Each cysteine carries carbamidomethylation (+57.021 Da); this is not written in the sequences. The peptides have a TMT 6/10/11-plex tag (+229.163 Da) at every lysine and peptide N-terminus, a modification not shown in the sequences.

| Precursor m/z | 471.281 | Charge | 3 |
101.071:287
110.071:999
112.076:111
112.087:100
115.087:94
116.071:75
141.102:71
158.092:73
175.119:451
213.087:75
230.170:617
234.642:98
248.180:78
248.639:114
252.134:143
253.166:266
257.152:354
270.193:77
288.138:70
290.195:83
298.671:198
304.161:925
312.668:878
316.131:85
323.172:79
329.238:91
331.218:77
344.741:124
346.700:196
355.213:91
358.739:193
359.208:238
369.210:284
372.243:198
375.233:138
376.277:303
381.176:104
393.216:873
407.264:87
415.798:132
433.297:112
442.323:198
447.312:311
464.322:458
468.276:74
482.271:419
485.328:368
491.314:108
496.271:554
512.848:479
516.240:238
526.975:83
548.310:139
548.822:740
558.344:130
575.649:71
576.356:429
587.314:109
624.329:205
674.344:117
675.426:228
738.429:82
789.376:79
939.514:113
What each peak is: y1 376.277, y2 447.312, y3 576.356, y4 675.426, b1 359.208, b2 496.271, b2 2+ 248.639, b3 624.329, b3 2+ 312.668, b4 2+ 369.210, y3-H2O 558.344, a1 331.218, a2 468.276, imm Q 101.071, imm H 110.071, whole tag 230.170
Top hit: EHQLVEAK, 99%
Molecular formula: C57[13C]8H108N14[15N]2O18; Theoretical neutral mass: 1410.8237 Da; Share of listed intensity explained: 37%; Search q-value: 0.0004; Protein: Phosphodiesterase 4D interacting protein (PDE4DIP, A0A8V0YSF3); Taxon: Gallus gallus; Residues the ladder does not order: none
Apparently also in the isolation window: AALHDSPDLSR, 3+, precursor 470.92. Ions: y1 175.119, b2 372.243, y3 375.233, b3 485.328, y5 587.314, y6 674.344, y7 789.376

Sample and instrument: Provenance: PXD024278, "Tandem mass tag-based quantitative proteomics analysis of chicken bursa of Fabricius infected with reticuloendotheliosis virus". Sample organism: Gallus gallus. Sample details: strain: specific-pathogen-free chicken; material: bursa of Fabricius; fraction: 5. The peptides come from proteins digested with trypsin. MS instrument: Q Exactive Plus | fragmentation: HCD.